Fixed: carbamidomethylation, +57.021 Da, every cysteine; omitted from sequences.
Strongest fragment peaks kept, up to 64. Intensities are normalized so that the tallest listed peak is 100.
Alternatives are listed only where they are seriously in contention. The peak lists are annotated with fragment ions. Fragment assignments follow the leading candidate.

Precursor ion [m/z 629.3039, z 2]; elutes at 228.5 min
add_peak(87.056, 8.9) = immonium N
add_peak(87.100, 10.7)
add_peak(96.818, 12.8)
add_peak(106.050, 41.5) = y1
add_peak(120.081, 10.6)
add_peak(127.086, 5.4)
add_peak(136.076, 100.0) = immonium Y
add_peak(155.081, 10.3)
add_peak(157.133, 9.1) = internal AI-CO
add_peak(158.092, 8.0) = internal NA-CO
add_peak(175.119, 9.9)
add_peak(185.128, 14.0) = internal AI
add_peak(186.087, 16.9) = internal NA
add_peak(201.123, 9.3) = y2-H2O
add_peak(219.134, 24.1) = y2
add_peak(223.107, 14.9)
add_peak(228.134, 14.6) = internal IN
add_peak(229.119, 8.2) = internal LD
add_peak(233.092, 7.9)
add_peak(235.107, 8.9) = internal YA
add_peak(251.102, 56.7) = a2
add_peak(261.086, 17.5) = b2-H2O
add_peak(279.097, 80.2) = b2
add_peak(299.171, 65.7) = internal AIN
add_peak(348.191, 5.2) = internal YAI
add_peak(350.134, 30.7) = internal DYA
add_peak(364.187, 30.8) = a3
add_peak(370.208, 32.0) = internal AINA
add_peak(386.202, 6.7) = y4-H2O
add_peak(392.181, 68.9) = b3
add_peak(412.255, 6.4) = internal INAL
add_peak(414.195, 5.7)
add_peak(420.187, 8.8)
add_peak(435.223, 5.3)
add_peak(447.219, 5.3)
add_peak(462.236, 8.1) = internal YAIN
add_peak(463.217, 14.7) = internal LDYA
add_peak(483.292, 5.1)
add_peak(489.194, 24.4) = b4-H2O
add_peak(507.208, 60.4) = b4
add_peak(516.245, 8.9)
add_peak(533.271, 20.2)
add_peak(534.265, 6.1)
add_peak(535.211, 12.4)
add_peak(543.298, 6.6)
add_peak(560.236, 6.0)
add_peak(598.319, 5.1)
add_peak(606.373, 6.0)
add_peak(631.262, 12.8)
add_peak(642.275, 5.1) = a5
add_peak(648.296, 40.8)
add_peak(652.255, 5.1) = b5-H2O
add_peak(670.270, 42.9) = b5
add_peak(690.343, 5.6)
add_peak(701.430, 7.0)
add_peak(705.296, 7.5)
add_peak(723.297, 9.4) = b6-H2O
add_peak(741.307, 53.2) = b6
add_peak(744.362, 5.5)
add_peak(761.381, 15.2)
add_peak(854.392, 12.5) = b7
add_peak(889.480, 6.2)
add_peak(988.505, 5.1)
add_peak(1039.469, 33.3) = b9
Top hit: [Formyl]-SYLDYAINALS
Confidence in the match: 80%
Alternative assignments: S[Formyl]YLDYAINALS [5%]
The doubt is over which residue is modified.
Measured neutral mass: 1256.593 Da

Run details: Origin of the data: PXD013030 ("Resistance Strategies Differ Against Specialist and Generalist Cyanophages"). Conditions of this sample: organism: Synechococcus; treatment: uninfected. Peptides were generated by digestion with trypsin. Spectra from Q Exactive, fragmentation method HCD.